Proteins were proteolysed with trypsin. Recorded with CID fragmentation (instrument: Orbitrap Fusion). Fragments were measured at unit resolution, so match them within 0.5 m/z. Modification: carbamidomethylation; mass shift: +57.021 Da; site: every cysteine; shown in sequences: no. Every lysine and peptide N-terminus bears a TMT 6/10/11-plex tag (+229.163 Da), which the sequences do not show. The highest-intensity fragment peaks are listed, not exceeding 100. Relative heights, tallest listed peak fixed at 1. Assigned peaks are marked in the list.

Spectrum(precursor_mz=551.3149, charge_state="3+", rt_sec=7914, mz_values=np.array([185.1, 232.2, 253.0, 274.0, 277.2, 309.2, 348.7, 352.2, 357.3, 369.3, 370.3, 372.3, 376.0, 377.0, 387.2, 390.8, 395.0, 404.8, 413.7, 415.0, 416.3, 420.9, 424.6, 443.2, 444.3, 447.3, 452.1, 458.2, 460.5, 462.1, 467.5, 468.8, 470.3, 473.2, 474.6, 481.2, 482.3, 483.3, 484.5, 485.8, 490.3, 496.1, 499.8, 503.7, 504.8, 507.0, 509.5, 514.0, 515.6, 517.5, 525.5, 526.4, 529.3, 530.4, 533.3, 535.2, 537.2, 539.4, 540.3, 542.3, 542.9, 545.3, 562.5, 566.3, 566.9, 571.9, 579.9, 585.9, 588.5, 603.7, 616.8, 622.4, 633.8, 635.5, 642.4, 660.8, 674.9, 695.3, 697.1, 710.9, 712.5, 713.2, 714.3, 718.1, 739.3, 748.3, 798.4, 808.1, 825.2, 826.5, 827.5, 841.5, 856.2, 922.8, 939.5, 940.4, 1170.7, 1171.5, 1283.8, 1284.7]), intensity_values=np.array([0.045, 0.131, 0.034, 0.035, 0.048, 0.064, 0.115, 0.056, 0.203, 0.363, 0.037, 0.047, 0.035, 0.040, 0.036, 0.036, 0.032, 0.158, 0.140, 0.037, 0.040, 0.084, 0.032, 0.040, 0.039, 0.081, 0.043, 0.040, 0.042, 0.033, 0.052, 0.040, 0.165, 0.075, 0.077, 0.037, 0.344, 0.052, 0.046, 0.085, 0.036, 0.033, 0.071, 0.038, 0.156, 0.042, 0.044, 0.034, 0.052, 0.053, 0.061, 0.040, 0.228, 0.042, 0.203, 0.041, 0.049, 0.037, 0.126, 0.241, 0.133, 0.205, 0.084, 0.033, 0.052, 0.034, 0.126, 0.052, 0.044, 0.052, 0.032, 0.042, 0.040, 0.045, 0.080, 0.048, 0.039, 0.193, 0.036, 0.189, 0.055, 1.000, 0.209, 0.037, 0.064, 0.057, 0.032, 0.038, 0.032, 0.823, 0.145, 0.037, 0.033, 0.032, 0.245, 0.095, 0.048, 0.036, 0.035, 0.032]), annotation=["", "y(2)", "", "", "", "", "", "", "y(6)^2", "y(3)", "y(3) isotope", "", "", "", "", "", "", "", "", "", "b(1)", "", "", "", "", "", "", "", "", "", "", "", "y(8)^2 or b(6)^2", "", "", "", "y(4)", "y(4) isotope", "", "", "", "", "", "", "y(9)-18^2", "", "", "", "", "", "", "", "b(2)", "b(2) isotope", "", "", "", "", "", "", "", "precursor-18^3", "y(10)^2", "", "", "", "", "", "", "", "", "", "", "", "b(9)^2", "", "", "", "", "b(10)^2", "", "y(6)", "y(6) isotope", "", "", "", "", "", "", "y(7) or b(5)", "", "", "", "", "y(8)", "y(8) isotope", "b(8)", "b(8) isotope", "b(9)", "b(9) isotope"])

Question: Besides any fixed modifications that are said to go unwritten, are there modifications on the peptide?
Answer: Modifications to report: none.

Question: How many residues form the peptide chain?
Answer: It has 12 residues.

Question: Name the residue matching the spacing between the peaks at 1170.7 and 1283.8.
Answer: It works out to 113.1, which fits leucine or isoleucine (L/I) (residue mass 113.1).

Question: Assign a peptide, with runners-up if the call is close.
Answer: WLPSLLCALHGR (very high)

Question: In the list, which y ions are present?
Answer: y2, y3, y4, y6, y8 and y10.

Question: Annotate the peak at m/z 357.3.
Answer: The peak at m/z 357.3 is y(6)^2: the last 6 residues (CALHGR), charge 2+.

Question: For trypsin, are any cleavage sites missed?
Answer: No missed cleavages.